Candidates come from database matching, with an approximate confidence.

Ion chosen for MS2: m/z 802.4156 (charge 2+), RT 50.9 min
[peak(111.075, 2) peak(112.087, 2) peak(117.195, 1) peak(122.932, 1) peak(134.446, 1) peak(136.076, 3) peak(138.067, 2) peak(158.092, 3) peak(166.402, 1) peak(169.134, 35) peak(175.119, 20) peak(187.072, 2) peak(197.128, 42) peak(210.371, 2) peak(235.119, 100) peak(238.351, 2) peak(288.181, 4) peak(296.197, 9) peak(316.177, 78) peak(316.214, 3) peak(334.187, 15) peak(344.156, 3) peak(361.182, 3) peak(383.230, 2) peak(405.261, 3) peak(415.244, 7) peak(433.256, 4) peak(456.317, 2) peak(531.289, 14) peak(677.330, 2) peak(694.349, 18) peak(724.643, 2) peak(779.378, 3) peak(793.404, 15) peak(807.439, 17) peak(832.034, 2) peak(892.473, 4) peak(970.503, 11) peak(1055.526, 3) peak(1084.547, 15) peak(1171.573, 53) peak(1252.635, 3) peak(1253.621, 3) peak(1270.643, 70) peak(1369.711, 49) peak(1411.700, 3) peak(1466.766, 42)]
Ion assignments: 235.119 = b2 | 316.177 = b3-H2O | 1270.643 = y11 | 1171.573 = y10 | 1369.711 = y12 | 1466.766 = y13 | 197.128 = int PV | 169.134 = int PV-CO | 175.119 = y1 | 694.349 = y6 | 807.439 = y7 | 1084.547 = y9 | 334.187 = b3 | 793.404 = parent-H2O++ | 531.289 = y5 | 970.503 = y8 | 296.197 = int PVV | 415.244 = b4-H2O | 892.473 = b8-H2O | 433.256 = b4 | 1253.621 = y11-NH3 | 1055.526 = b9-H2O | 344.156 = y3-NH3 | 136.076 = immonium Y | 779.378 = b7-H2O | 361.182 = y3 | 1411.700 = b13-H2O | 158.092 = y1-NH3 | 405.261 = a4 | 1252.635 = y11-H2O | 677.330 = y6-NH3 | 187.072 = int GE | 383.230 = int PVVS | 112.087 = immonium R-NH3
Rank 1: HPVVSNYIYGLGER [0.99]
Molecular formula: C73H110N20O21 | Calculated mass: 1602.8154 Da | Matched intensity: 96% | Cleavages seen: 11 of 13 | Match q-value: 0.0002

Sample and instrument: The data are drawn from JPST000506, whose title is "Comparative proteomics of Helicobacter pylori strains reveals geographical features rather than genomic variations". Enzymatic digestion was performed using trypsin.